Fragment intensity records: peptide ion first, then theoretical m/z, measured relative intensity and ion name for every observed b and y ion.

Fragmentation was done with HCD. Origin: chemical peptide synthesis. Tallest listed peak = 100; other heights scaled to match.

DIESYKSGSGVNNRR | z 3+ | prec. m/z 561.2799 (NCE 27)
229.118,50 b2
358.161,17 b3
473.744,42 y9²⁺
537.792,42 y10²⁺
619.323,25 y11²⁺
662.839,67 y12²⁺
727.361,100 y13²⁺

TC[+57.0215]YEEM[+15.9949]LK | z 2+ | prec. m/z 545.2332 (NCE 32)
147.113,12 y1
260.197,11 y2
262.086,74 b2
407.232,16 y3
414.694,2 y6²⁺
425.149,4 b3
494.709,21 y7²⁺
536.275,27 y4
665.317,47 y5
828.381,100 y6
988.411,8 y7

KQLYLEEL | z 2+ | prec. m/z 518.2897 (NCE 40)
132.102,100 y1
257.161,20 b2
261.145,5 y2
370.245,27 b3
533.308,33 b4
646.392,23 b5
775.435,14 b6
904.477,4 b7